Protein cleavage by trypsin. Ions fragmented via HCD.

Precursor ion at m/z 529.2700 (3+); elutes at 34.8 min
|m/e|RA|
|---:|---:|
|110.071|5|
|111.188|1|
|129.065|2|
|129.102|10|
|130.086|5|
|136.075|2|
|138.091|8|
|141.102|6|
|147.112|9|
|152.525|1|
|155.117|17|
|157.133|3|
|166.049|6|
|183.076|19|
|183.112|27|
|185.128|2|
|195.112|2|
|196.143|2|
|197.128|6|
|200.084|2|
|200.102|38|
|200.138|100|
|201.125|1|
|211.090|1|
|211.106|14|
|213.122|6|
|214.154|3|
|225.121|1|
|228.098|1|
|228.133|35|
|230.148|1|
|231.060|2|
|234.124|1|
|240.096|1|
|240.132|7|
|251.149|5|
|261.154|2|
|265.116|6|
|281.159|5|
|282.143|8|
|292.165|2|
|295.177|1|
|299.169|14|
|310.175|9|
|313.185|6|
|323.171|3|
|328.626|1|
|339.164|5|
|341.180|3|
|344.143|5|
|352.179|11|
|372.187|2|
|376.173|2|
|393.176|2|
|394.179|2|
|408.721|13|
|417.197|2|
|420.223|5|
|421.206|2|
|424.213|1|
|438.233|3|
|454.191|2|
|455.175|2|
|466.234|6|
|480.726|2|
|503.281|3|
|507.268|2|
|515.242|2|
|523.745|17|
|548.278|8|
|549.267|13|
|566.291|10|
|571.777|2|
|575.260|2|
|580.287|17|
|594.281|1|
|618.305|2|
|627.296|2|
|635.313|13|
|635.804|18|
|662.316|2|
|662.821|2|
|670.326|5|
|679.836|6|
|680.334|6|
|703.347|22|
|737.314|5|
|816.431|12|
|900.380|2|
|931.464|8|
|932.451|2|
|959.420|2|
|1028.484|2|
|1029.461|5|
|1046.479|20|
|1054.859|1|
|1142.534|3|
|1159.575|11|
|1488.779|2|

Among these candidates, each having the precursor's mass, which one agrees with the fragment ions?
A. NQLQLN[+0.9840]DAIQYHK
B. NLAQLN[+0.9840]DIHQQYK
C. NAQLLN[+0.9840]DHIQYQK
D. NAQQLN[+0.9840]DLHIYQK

(B)
Matching the b and y ions to the spectrum gives 1 for A, 17 for B, 12 for C and 4 for D.

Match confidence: 0.99
Ions assigned: a2 = 200.138; int(AQ) = 200.102; b2 = 228.133; y5 = 703.347; y8 = 1046.479; y10-NH3 2+ = 635.804; y9 2+ = 580.287; y8 2+ = 523.745; b2-NH3 = 211.106; b3 = 299.169; y10-H2O 2+ = 635.313; y4-NH3 = 549.267; y6 2+ = 408.721; y6 = 816.431; y9 = 1159.575; y5 2+ = 352.179; y1-H2O = 129.102; y4 = 566.291; y2 = 310.175; y1 = 147.112; b3-NH3 = 282.143; y4-H2O = 548.278; y7 = 931.464; y7 2+ = 466.234; int(LAQ) = 313.185; y11 2+ iso1 = 680.334; y11 2+ = 679.836; int(IH) = 251.149; imm. H = 110.071; int(LN[+0.9840]D) = 344.143; y3-H2O = 420.223; b3-H2O = 281.159; y8-NH3 = 1029.461; y1-NH3 = 130.086; int(LA-CO) = 157.133; y3 = 438.233; y9-NH3 = 1142.534; int(HQQ) = 394.179; imm. Y = 136.075; y3-NH3 = 421.206; int(N[+0.9840]D) = 231.060; y8-H2O = 1028.484; y2-H2O = 292.165; y9-NH3 2+ = 571.777; int(IHQQ) = 507.268; int(LA) = 185.128